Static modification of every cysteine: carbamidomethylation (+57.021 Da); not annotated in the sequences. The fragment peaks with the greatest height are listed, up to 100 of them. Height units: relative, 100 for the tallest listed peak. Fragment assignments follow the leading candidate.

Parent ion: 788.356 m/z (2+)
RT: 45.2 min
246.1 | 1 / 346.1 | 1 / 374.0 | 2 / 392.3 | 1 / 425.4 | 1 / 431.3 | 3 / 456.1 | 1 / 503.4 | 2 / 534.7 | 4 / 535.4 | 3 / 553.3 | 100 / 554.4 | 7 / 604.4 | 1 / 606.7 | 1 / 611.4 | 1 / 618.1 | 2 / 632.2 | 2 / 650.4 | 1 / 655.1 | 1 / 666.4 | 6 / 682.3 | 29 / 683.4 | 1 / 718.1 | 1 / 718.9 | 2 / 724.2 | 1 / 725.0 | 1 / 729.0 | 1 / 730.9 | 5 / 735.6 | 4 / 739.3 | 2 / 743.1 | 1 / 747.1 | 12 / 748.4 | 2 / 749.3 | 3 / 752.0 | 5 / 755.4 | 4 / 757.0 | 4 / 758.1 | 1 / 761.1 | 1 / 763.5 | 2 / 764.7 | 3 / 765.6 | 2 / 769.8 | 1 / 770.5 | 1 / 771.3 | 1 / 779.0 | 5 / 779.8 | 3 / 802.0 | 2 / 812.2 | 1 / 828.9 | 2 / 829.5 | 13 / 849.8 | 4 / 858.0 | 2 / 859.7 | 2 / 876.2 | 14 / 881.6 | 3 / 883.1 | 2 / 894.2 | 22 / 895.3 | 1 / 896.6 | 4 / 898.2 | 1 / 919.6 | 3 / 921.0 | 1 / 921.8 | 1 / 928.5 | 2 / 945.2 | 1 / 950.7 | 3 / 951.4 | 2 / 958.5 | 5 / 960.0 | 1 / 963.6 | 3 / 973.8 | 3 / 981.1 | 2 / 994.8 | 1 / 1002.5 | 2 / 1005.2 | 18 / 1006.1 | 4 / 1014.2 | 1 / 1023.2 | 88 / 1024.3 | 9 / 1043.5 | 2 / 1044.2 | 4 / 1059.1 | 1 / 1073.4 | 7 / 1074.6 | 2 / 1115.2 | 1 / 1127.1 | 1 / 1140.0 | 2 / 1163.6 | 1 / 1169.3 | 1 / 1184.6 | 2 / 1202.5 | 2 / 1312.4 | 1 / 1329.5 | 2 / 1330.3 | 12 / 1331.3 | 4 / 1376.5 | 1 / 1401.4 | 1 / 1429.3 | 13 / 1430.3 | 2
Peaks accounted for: 553.3 -> y5 | 682.3 -> y6 +E | 829.5 -> y7 +F | 958.5 -> y8 +E | 1073.4 -> y9 +D | 1202.5 -> y10 +E | 666.4 -> y11^2 +E | 730.9 -> y12^2 +E | 747.1 -> b6 | 894.2 -> b7 +F | 1023.2 -> b8 +E | 1330.3 -> b11 +PPI | 1429.3 -> b12 +V | 876.2 -> b7-18 | 1005.2 -> b8-18 | 554.4 -> y5 13C | 683.4 -> y6 13C | 895.3 -> b7 13C | 1006.1 -> b8-18 13C | 1024.3 -> b8 13C | 1331.3 -> b11 13C | 1430.3 -> b12 13C
Rank 1: DEEEDEFEPPIVK
Match confidence: confident
Calculated mass: 1574.6988 Da
Explained intensity: 71%
Bond coverage: 10 of 12
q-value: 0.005
Protein match: Nucleolin (Ncl, P09405)
Taxon: Mus musculus
Neutral mass: 1574.697 Da
Order not shown by the fragments: P9-I11

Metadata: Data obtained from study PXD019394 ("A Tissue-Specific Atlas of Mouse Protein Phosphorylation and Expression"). Organism of origin: Mus musculus. Conditions of this sample: run type: fraction series; material: testis; extract: phosphopeptides, SCX-IMAC enrichment; fraction: 12. Protease for the digest: trypsin. Recorded with CID fragmentation (instrument: LTQ Orbitrap). Expect fragment mass errors of up to 0.5 m/z.